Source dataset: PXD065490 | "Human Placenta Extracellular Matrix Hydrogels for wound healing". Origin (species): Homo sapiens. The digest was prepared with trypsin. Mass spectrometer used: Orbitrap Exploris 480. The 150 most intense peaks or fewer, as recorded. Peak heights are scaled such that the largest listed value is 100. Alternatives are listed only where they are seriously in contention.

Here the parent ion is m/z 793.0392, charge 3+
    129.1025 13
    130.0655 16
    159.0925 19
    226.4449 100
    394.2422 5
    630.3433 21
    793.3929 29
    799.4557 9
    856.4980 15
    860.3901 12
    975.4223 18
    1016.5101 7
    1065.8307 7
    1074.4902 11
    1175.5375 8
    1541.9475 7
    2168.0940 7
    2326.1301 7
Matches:
* KELESVLGC[+57.0215]WTVDDDPLMNR, probability 0.90
Formula: C101H161N27O35S2
Calculated monoisotopic mass: 2376.1090 Da
Error: -5.6 ppm
Bonds covered: 7 of 19
Neutral mass: 2376.096 Da
Residues the ladder does not order: K1-L7, G8-C9, P16-R20
Peak annotations:
- y5, 630.3433
- y7, 860.3901
- y8, 975.4223
- y9, 1074.4902
- y10, 1175.5375
- b7, 799.4557
- b9, 1016.5101
- imm. W, 159.0925